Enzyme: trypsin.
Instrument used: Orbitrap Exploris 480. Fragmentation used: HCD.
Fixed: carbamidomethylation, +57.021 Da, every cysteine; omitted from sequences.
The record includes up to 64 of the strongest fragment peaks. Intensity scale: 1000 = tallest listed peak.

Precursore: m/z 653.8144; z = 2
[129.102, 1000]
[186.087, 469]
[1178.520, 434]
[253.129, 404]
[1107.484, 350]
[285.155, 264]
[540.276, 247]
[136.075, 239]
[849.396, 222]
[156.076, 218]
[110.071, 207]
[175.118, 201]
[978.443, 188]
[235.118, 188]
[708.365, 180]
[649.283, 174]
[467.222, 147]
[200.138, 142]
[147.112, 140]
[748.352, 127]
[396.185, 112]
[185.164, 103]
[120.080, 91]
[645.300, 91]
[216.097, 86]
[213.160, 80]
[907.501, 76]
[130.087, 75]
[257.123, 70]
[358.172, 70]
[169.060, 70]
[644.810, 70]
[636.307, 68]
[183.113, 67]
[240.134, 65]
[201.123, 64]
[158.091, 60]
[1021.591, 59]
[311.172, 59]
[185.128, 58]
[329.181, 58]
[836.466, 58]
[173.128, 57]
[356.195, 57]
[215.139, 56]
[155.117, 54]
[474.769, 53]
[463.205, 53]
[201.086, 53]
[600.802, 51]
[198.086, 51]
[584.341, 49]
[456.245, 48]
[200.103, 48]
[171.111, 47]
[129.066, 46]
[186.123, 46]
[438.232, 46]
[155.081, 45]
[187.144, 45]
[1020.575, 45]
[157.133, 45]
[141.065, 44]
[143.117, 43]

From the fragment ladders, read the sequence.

The uncharged mass of the precursor at m/z 653.8144 (2+) is 1305.614 Da.

y series (read from the C-terminus; start 19.018, water plus a proton):
y1 175.118: +156.100 = R
y3 463.205: +288.087 = possibly C(+57.02) + Q (order not shown)
y4 649.283: +186.078 = W
y5 748.352: +99.069 = V
y6 849.396: +101.044 = T
y7 978.443: +129.047 = E
y8 1107.484: +129.041 = E
y9 1178.520: +71.036 = A
From the last y ion up to MH+: 128.10 = K

Reading the b ions from the N-terminus, with a proton (1.007) as the start:
b2 200.138: +199.131 = possibly A + K (order not shown)
b3 329.181: +129.043 = E

These steps get as far as KAEETVW{288.087}R, leaving the gaps open.

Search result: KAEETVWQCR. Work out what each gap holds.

288.087: QC(cam), 288.089 by calculation
The whole peptide comes to 1305.614 Da, against 1305.614 measured.

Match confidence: 0.99
Marked peaks:
y1-NH3	158.09
y1	175.12
b2-NH3	183.11
b2	200.14
b3-H2O	311.17
b3	329.18
y3	463.21
p-H2O²⁺	644.81
p-NH3²⁺	645.30
y4	649.28
y5	748.35
y6	849.40
y7	978.44
y8	1107.48
y9	1178.52